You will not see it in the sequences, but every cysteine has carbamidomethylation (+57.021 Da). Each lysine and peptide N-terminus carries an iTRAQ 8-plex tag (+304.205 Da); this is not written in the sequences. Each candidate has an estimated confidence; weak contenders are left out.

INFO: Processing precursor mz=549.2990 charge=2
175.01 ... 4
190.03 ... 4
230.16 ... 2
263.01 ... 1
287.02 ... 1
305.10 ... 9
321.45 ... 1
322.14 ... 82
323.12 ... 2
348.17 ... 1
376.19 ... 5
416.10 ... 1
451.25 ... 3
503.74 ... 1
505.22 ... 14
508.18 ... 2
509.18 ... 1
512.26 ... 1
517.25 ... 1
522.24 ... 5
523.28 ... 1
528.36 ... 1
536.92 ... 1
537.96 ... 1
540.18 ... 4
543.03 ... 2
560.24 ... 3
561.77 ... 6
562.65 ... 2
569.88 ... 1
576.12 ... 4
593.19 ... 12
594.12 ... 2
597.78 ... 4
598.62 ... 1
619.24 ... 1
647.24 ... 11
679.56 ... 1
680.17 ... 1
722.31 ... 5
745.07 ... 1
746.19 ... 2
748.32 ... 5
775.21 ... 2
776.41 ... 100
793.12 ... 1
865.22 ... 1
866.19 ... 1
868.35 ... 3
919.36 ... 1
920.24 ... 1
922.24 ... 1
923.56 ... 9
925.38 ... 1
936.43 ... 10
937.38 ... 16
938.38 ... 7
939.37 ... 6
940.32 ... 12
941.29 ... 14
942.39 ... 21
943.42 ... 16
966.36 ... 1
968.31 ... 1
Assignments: 175.01 (y1 +R) | 322.14 (y2 +F) | 451.25 (y3 +E) | 522.24 (y4 +A) | 593.19 (y5 +A) | 722.31 (y6 +E) | 376.19 (b1 +A) | 505.22 (b2 +E) | 647.24 (b4 +AA) | 776.41 (b5 +E) | 923.56 (b6 +F) | 305.10 (y2-17) | 748.32 (a5) | 540.18 (parent-18^2) | 523.28 (y4+i) | 594.12 (y5+i)
Candidates:
#1 AEAAEFR - 99%
Modified residues: only the fixed ones
Bonds covered: 6 of 6
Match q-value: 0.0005
Order taken from the database: none

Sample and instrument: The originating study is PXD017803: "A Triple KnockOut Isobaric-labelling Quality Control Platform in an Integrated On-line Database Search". Organism(s): Saccharomyces cerevisiae. The protease used was trypsin. Spectra were acquired by CID fragmentation. Fragment tolerance: 0.5 m/z.